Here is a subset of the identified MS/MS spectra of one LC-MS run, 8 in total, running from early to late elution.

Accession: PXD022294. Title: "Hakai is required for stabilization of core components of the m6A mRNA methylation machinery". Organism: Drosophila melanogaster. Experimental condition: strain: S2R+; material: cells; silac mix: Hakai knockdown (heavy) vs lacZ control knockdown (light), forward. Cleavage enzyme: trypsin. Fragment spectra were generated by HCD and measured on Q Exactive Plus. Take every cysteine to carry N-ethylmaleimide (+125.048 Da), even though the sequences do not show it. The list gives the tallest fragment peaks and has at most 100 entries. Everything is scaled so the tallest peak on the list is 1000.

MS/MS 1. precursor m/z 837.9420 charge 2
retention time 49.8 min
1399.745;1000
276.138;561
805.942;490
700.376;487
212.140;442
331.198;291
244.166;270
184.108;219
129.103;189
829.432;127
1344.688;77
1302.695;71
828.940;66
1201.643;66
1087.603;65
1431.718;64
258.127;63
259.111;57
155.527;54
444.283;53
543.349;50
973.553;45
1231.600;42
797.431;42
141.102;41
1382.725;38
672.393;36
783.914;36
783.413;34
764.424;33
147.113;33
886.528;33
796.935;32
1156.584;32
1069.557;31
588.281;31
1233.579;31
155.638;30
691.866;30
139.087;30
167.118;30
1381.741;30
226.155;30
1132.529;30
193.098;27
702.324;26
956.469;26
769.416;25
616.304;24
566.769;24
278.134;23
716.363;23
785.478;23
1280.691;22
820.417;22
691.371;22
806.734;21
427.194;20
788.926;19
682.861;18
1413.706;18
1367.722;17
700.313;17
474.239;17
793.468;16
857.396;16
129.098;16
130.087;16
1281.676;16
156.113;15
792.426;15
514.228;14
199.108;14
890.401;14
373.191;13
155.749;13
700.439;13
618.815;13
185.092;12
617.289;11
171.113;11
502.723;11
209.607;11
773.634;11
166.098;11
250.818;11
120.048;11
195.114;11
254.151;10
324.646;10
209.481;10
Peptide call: M[Oxidation]KPTNNSTLEVISPK
Match probability: 0.99
Chemical formula: C71H123N19O25S; Calculated mass: 1673.8658 Da; Share of listed intensity explained: 83%
Peaks accounted for: y13 at 1399.745 | b2 at 276.138 | precursor-CH4SO^2 at 805.942 | y13^2 at 700.376 | b2-CH4SO at 212.140 | y3 at 331.198 | y2 at 244.166 | y1-H2O at 129.103 | precursor-NH3^2 at 829.432 | b12 at 1344.688 | y12 at 1302.695 | precursor-H2O^2 at 828.940 | y11 at 1201.643 | y10 at 1087.603 | b13 at 1431.718 | b2-H2O at 258.127 | b2-NH3 at 259.111 | y4 at 444.283 | y5 at 543.349 | y9 at 973.553 | b11 at 1231.600 | y13-NH3 at 1382.725 | y6 at 672.393 | y14^2 at 764.424 | y1 at 147.113 | y8 at 886.528 | b5 at 588.281 | y13-NH3^2 at 691.866 | y13-H2O at 1381.741 | y2-H2O at 226.155 | b10 at 1132.529 | b6 at 702.324 | b11^2 at 616.304 | b10^2 at 566.769 | b13^2 at 716.363 | y7 at 785.478 | b12-CH4SO at 1280.691 | y13-H2O^2 at 691.371 | internal-PTNN at 427.194 | b13-H2O at 1413.706 | b13-CH4SO at 1367.722 | b4 at 474.239 | y1-NH3 at 130.087 | internal-PTNNS at 514.228 | internal-PT at 199.108 | b8 at 890.401 | b3 at 373.191 | internal-SP at 185.092 | internal-PT-CO at 171.113 | a1 at 120.048

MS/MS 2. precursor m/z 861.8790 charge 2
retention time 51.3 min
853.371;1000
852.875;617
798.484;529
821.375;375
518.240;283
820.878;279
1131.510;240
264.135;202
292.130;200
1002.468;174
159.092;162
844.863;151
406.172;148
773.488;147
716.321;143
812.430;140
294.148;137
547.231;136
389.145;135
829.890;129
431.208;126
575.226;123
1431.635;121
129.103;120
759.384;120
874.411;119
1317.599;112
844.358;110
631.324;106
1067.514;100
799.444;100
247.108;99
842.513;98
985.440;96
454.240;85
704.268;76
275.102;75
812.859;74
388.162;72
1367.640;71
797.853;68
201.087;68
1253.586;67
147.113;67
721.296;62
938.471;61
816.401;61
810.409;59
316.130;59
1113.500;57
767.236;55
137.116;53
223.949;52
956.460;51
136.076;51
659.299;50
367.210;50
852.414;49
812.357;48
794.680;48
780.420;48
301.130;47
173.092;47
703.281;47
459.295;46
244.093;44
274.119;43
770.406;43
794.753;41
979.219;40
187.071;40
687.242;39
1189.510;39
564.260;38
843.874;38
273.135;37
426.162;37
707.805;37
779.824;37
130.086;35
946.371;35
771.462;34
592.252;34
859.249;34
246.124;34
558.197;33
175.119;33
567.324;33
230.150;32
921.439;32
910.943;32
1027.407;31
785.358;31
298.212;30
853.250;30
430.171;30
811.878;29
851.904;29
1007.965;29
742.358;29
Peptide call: QYNWEQDQISHM[Oxidation]K
Match probability: 0.99
Chemical formula: C74H107N21O25S; Calculated mass: 1721.7468 Da; Share of listed intensity explained: 62%
Peaks accounted for: precursor-NH3^2 at 853.371 | precursor-H2O^2 at 852.875 | y4 at 518.240 | y9 at 1131.510 | a2 at 264.135 | b2 at 292.130 | y8 at 1002.468 | imm W at 159.092 | b3 at 406.172 | y11^2 at 716.321 | y2 at 294.148 | b3-NH3 at 389.145 | y3 at 431.208 | b4-NH3 at 575.226 | y11 at 1431.635 | y1-H2O at 129.103 | y6 at 759.384 | y7 at 874.411 | y10 at 1317.599 | y5 at 631.324 | y9-CH4SO at 1067.514 | y8-NH3 at 985.440 | y4-CH4SO at 454.240 | b5-NH3 at 704.268 | b2-NH3 at 275.102 | b3-H2O at 388.162 | y11-CH4SO at 1367.640 | y12^2 at 797.853 | y10-CH4SO at 1253.586 | y1 at 147.113 | b5 at 721.296 | y8-CH4SO at 938.471 | y7-CH4SO at 810.409 | internal-WE at 316.130 | y9-H2O at 1113.500 | imm Y at 136.076 | y10^2 at 659.299 | y3-CH4SO at 367.210 | internal-NW at 301.130 | b5-H2O at 703.281 | internal-QD at 244.093 | b2-H2O at 274.119 | a4 at 564.260 | internal-NW-CO at 273.135 | y11-NH3^2 at 707.805 | b12-H2O^2 at 779.824 | y1-NH3 at 130.086 | b7-H2O at 946.371 | b4 at 592.252 | y5-CH4SO at 567.324 | y2-CH4SO at 230.150 | internal-NWE at 430.171 | y6-NH3 at 742.358

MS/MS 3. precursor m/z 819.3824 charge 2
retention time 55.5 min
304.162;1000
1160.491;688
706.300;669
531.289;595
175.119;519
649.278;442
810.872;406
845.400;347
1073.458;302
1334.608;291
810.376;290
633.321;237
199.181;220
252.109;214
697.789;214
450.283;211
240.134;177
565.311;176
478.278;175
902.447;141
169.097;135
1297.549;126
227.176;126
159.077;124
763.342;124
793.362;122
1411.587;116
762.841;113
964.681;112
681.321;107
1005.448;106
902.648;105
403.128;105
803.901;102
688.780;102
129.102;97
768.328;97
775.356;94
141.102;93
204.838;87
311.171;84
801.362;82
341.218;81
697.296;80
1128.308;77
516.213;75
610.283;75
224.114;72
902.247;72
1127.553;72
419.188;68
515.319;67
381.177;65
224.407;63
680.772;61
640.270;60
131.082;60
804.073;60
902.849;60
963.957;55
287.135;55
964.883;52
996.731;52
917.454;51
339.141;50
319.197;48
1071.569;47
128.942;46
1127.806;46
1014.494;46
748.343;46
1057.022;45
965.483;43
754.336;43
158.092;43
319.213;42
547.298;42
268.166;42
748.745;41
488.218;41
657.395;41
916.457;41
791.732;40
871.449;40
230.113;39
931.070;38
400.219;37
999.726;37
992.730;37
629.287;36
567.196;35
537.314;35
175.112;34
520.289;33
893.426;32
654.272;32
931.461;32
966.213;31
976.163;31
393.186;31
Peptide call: IINHSCPDTIDER
Match probability: 0.99
Chemical formula: C68H108N20O25S; Calculated mass: 1636.7515 Da; Share of listed intensity explained: 64%
Peaks accounted for: y2 at 304.162 | y9 at 1160.491 | y11^2 at 706.300 | y1 at 175.119 | y10^2 at 649.278 | precursor-NH3^2 at 810.872 | y7 at 845.400 | y8 at 1073.458 | b11 at 1334.608 | precursor-H2O^2 at 810.376 | y5 at 633.321 | a2 at 199.181 | internal-NH at 252.109 | y11-NH3^2 at 697.789 | a4 at 450.283 | b5 at 565.311 | b4 at 478.278 | y10 at 1297.549 | b2 at 227.176 | y12^2 M+1 at 763.342 | b6 at 793.362 | y11 at 1411.587 | y12^2 at 762.841 | b8 at 1005.448 | b6-H2O at 775.356 | b3 at 341.218 | y11-H2O^2 at 697.296 | internal-NH-CO at 224.114 | y3 at 419.188 | y10-H2O^2 at 640.270 | y2-NH3 at 287.135 | internal-NHS at 339.141 | y6 at 748.343 | y12-NH3^2 at 754.336 | y1-NH3 at 158.092 | b5-H2O at 547.298 | internal-NHSC at 567.196 | a5 at 537.314

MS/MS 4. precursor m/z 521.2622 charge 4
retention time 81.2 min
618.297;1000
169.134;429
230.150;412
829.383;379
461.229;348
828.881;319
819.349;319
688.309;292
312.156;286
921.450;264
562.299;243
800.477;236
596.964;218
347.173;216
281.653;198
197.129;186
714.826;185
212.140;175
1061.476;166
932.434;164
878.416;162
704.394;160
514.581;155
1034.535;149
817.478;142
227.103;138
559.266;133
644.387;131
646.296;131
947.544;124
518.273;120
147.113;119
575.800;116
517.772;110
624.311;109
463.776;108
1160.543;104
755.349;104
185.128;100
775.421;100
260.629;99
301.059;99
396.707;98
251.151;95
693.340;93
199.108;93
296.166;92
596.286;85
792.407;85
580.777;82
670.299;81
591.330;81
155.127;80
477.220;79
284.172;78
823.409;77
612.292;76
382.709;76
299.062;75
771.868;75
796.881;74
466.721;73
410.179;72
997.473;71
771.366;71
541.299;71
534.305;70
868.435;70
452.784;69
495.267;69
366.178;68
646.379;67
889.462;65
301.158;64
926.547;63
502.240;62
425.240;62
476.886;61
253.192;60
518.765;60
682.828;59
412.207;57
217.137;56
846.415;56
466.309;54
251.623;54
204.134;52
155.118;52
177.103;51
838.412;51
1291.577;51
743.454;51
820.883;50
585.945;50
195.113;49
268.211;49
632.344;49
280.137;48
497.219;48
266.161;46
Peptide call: TKPVDLHMVELMEM[Oxidation]QHK
Match probability: 0.99
Chemical formula: C89H148N24O27S3; Calculated mass: 2081.0108 Da; Share of listed intensity explained: 53%
Peaks accounted for: y15^3 at 618.297 | b2 at 230.150 | y13^2 M+1 at 829.383 | y13^2 at 828.881 | y6 at 819.349 | y5 at 688.309 | internal-PVD at 312.156 | internal-PVDLH at 562.299 | y11^2 at 714.826 | b2-H2O at 212.140 | y8 at 1061.476 | y7 at 932.434 | y14^2 at 878.416 | y12^3 at 514.581 | y4 at 559.266 | y10^2 at 646.296 | y1 at 147.113 | b10^2 at 575.800 | y5-CH4SO at 624.311 | y9 at 1160.543 | y6-CH4SO at 755.349 | internal-PVDLHM at 693.340 | y9^2 at 580.777 | y5-H2O at 670.299 | y11^3 M+1 at 477.220 | y2 at 284.172 | y12^2 M+1 at 771.868 | y13-CH4SO^2 at 796.881 | y7^2 at 466.721 | y6^2 at 410.179 | y8-CH4SO at 997.473 | y12^2 at 771.366 | b5 at 541.299 | y7-CH4SO at 868.435 | y4-CH4SO at 495.267 | internal-DLH at 366.178 | internal-PVDL at 425.240 | y11^3 at 476.886 | y11-CH4SO^2 at 682.828 | y14-CH4SO^2 at 846.415 | y10 at 1291.577 | y14^3 at 585.945 | b11^2 at 632.344 | y4^2 at 280.137 | internal-DLHM at 497.219 | y2-H2O at 266.161

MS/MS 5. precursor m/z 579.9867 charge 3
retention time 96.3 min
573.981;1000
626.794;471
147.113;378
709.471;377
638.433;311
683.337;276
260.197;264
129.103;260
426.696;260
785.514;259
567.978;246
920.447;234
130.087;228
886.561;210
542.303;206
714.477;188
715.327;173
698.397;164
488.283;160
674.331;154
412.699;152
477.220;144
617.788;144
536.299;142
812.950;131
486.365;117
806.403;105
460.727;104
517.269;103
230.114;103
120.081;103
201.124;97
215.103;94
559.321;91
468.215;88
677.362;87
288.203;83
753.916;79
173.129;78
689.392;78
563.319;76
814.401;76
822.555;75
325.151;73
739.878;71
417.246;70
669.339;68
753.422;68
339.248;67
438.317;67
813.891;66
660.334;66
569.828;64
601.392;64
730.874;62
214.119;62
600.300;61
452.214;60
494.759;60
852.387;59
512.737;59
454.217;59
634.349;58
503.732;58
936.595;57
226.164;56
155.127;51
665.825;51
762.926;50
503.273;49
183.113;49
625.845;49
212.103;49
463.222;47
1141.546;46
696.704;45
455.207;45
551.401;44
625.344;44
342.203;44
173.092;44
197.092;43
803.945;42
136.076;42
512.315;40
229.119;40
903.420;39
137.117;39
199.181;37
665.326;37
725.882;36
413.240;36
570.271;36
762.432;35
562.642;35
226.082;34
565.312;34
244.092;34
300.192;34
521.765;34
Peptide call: [Acetyl]-ATQKEDHTALDLIIK
Match probability: 0.99
Chemical formula: C76H128N20O26; Calculated mass: 1736.9309 Da; Share of listed intensity explained: 61%
Peaks accounted for: precursor-H2O^3 at 573.981 | b11^2 at 626.794 | y1 at 147.113 | b12^2 at 683.337 | y2 at 260.197 | y1-H2O at 129.103 | b7^2 at 426.696 | y7 at 785.514 | y1-NH3 at 130.087 | y8 at 886.561 | y14^3 at 542.303 | y6 at 714.477 | b6 at 715.327 | y12^2 at 698.397 | b12-H2O^2 at 674.331 | b8^2 at 477.220 | b11-H2O^2 at 617.788 | y14^2 at 812.950 | y4 at 486.365 | internal-TQ at 230.114 | internal-LD-CO at 201.124 | b2 at 215.103 | b8-H2O^2 at 468.215 | y13-NH3^2 at 753.916 | y12-H2O^2 at 689.392 | b3-H2O at 325.151 | b13^2 at 739.878 | y13-H2O^2 at 753.422 | y10^2 at 569.828 | y5 at 601.392 | b13-H2O^2 at 730.874 | b5 at 600.300 | b7 at 852.387 | b9^2 at 512.737 | y11^2 at 634.349 | b9-H2O^2 at 503.732 | y11-H2O^2 M+1 at 625.845 | internal-TQ-H2O at 212.103 | y11-H2O^2 at 625.344 | internal-LDL at 342.203 | internal-TA at 173.092 | b2-H2O at 197.092 | y14-H2O^2 at 803.945 | y9^2 at 512.315 | internal-LD at 229.119 | internal-ALDL at 413.240 | y13^2 at 762.432

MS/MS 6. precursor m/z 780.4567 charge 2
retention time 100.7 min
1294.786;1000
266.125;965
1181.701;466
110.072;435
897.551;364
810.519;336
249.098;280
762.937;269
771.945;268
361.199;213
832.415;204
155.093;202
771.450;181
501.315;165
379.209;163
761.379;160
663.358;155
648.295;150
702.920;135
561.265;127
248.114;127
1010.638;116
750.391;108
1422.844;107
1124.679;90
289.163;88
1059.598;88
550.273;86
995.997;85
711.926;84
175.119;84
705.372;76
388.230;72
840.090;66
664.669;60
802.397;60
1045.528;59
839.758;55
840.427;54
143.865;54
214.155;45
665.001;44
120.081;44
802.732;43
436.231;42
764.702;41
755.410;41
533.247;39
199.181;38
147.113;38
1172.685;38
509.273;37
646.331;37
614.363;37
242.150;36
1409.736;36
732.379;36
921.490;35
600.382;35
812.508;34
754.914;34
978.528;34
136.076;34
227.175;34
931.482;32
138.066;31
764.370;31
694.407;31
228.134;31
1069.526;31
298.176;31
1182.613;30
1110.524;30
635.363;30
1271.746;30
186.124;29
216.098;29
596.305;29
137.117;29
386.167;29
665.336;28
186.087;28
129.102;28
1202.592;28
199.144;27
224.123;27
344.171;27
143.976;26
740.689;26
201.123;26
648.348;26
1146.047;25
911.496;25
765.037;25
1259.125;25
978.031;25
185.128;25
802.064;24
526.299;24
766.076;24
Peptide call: HQLGNLSPLVLVNR
Match probability: 0.99
Chemical formula: C69H118N22O19; Calculated mass: 1558.8944 Da; Share of listed intensity explained: 68%
Peaks accounted for: y12 at 1294.786 | b2 at 266.125 | y11 at 1181.701 | imm H at 110.072 | y8 at 897.551 | y7 at 810.519 | b2-NH3 at 249.098 | precursor-NH3^2 at 771.945 | b3-H2O at 361.199 | precursor-H2O^2 at 771.450 | y4 at 501.315 | b3 at 379.209 | b6 at 663.358 | y13-H2O^2 at 702.920 | b2-H2O at 248.114 | y9 at 1010.638 | b7 at 750.391 | y13 at 1422.844 | y10 at 1124.679 | y2 at 289.163 | b10 at 1059.598 | b5 at 550.273 | y13^2 at 711.926 | y1 at 175.119 | y3 at 388.230 | internal-QL-CO at 214.155 | b4 at 436.231 | b5-NH3 at 533.247 | b11 at 1172.685 | b6-NH3 at 646.331 | internal-QL at 242.150 | b7-H2O at 732.379 | y5 at 600.382 | internal-NL at 228.134 | internal-LSP at 298.176 | a6 at 635.363 | b12 at 1271.746 | internal-LS at 201.123

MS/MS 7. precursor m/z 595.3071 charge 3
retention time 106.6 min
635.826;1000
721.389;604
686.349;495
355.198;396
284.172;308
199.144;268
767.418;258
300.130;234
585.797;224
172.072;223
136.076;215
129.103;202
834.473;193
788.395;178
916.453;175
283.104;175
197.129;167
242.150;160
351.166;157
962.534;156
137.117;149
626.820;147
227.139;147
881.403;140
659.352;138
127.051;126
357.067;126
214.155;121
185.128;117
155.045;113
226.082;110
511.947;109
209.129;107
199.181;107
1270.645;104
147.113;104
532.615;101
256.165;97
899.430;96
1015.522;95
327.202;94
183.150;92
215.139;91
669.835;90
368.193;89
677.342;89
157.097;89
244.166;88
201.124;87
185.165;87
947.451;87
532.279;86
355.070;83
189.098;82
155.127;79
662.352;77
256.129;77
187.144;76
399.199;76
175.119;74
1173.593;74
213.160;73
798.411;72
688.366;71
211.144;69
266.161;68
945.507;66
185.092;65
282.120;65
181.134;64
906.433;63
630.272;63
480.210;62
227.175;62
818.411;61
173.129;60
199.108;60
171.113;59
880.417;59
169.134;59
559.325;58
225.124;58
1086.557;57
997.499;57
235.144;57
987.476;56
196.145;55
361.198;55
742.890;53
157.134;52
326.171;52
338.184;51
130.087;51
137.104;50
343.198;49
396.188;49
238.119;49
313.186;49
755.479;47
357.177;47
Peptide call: GNQLTPSAVQEFIDHK
Match probability: 0.99
Chemical formula: C78H122N22O26; Calculated mass: 1782.8901 Da; Share of listed intensity explained: 42%
Peaks accounted for: y11^2 at 635.826 | y12^2 at 686.349 | internal-PSAV at 355.198 | y2 at 284.172 | b3 at 300.130 | b2 at 172.072 | y1-H2O at 129.103 | y6 at 788.395 | y7 at 916.453 | b3-NH3 at 283.104 | y11-H2O^2 at 626.820 | y5 at 659.352 | b2-NH3 at 155.045 | y11 at 1270.645 | y1 at 147.113 | y7-NH3 at 899.430 | y8 at 1015.522 | y12-H2O^2 at 677.342 | internal-PSA at 256.129 | y3 at 399.199 | y10 at 1173.593 | y14-NH3^2 at 798.411 | y2-H2O at 266.161 | b3-H2O at 282.120 | y9 at 1086.557 | y13^2 at 742.890 | y1-NH3 at 130.087 | internal-QLT at 343.198 | b4-NH3 at 396.188 | internal-PSA-H2O at 238.119 | internal-VQE at 357.177

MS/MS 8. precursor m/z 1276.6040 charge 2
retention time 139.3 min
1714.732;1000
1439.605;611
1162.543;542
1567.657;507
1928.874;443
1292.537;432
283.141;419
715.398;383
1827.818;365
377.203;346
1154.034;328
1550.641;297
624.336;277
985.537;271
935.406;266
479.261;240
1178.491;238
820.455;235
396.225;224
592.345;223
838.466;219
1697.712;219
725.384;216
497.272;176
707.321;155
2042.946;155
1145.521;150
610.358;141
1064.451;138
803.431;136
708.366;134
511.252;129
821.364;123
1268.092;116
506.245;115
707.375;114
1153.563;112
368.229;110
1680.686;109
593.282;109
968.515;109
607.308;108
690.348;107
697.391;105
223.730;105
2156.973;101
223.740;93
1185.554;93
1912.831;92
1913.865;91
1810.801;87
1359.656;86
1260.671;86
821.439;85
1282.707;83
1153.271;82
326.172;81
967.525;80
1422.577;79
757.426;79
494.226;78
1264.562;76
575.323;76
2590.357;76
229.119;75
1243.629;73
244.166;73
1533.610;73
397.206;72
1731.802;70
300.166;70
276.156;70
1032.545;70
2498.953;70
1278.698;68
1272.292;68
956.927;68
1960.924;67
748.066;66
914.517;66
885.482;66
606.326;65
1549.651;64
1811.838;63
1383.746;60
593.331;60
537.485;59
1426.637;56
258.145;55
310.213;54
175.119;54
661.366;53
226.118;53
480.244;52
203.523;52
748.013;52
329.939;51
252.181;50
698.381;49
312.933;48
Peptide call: DLPANLTLFQFNNENNNSETEK
Match probability: 0.99
Chemical formula: C109H166N30O41; Calculated mass: 2551.1827 Da; Share of listed intensity explained: 68%
Peaks accounted for: y14 at 1714.732 | y12 at 1439.605 | y20^2 at 1162.543 | y13 at 1567.657 | y16 at 1928.874 | y11 at 1292.537 | internal-PAN at 283.141 | y15 at 1827.818 | y3 at 377.203 | y20-NH3^2 at 1154.034 | y13-NH3 at 1550.641 | b6 at 624.336 | b9 at 985.537 | y8 at 935.406 | y10 at 1178.491 | b8-H2O at 820.455 | internal-LPAN at 396.225 | b8 at 838.466 | y14-NH3 at 1697.712 | b7 at 725.384 | internal-PANLT at 497.272 | y6 at 707.321 | internal-PANLTL at 610.358 | y9 at 1064.451 | b5 at 511.252 | y7 at 821.364 | precursor-NH3^2 at 1268.092 | y4 at 506.245 | b7-H2O at 707.375 | y5 at 593.282 | b9-NH3 at 968.515 | b6-NH3 at 607.308 | a7 at 697.391 | y15-NH3 at 1810.801 | b11 at 1260.671 | b8-NH3 at 821.439 | b3 at 326.172 | b9-H2O at 967.525 | y12-NH3 at 1422.577 | b5-NH3 at 494.226 | b2 at 229.119 | b11-NH3 at 1243.629 | b4 at 397.206 | y2 at 276.156 | b6-H2O at 606.326 | y13-H2O at 1549.651 | y2-H2O at 258.145